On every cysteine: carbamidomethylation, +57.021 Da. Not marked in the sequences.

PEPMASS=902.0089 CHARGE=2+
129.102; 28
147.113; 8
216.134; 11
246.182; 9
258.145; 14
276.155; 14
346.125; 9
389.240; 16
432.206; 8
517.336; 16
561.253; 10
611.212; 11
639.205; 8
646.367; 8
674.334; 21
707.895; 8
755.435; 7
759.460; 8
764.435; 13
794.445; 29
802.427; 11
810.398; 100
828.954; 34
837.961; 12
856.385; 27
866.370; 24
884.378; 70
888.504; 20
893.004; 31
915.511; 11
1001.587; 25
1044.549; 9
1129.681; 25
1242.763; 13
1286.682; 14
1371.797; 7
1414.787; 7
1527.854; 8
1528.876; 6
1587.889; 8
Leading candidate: SKSEEIKIELEKLEK
Probability correct: 99%
Modifications: none
Precursor mass error: -0.2 ppm
Explained intensity: 63%
Protein: HAUS augmin-like complex subunit 1 (HAUS1, Q96CS2)
Protein's organism: Homo sapiens
Observed mass: 1802.003 Da
Order not fixed by the main ion series: S1-K2, S3-E4
Peaks accounted for: y1-18 (129.102), y1 (147.113), b2 (216.134), y2-18 (258.145), y2 (276.155), internal-SEE (346.125), y3 (389.240), b4 (432.206), y4 (517.336), b5 (561.253), y5 (646.367), b6 (674.334), b12^2+ (707.895), b13-18^2+ (755.435), y6 (759.460), b13^2+ (764.435), y13^2+ (794.445), b7 (802.427), b14^2+ (828.954), y7 (888.504), parent-18^2+ (893.004), b8 (915.511), y8 (1001.587), b9 (1044.549), y9 (1129.681), y10 (1242.763), b11 (1286.682), y11 (1371.797), b12 (1414.787), b13 (1527.854), y13 (1587.889)

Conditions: Organism: Homo sapiens. The proteins were cleaved with trypsin. MS/MS fragmentation: HCD.